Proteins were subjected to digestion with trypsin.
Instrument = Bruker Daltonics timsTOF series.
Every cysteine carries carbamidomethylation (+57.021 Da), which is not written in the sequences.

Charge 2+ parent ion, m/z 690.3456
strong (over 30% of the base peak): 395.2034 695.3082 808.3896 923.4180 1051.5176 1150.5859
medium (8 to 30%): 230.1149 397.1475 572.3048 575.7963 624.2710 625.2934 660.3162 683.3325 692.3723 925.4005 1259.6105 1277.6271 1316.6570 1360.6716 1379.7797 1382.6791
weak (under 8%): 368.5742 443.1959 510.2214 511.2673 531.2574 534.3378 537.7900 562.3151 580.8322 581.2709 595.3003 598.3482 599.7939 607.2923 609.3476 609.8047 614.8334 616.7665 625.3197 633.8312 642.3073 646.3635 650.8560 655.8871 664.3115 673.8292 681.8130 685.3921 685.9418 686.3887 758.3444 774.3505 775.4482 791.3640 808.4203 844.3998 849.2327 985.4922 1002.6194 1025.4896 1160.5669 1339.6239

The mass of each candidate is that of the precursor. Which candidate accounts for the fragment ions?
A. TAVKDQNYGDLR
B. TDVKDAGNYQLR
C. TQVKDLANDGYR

C, sequence TQVKDLANDGYR.

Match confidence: 99%
Fragment matches: 1051.5176 is y9, 923.4180 is y8, 1150.5859 is y10, 808.3896 is y7, 395.2034 is y3, 695.3082 is y6, 230.1149 is b2, 572.3048 is b5, 575.7963 is y10++, 624.2710 is y5, 791.3640 is y7-NH3, 685.3921 is b6, 985.4922 is b9, 1025.4896 is b10-NH3, 510.2214 is y4